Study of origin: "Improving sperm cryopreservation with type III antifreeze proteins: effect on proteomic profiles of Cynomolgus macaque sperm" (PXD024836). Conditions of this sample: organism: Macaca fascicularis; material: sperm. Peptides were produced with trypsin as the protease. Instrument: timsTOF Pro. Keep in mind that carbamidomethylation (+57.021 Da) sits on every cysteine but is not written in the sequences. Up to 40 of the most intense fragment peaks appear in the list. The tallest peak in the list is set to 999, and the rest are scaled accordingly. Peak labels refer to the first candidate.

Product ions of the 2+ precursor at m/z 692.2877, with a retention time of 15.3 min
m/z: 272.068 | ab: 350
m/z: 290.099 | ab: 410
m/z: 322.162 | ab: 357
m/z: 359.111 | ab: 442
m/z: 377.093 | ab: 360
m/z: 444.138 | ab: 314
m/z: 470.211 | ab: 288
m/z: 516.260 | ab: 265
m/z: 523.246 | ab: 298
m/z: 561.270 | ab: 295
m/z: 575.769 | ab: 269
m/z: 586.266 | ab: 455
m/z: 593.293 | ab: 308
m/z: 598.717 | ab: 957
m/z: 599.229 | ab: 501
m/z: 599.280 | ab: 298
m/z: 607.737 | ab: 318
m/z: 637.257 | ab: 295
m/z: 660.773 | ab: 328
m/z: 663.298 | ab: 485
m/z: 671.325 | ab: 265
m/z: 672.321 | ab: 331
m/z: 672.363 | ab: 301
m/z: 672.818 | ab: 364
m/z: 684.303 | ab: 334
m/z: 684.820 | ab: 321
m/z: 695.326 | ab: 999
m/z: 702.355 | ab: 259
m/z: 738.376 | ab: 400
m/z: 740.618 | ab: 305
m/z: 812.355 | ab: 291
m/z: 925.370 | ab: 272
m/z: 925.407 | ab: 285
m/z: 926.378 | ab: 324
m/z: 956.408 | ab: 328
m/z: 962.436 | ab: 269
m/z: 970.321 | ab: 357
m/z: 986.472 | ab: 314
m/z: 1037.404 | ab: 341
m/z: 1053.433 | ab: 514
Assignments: 695.326 is y5; 925.407 is y7; 1053.433 is y8
Leading candidate: VACQDDEDYLR, 0.55
Precursor neutral mass: 1382.561 Da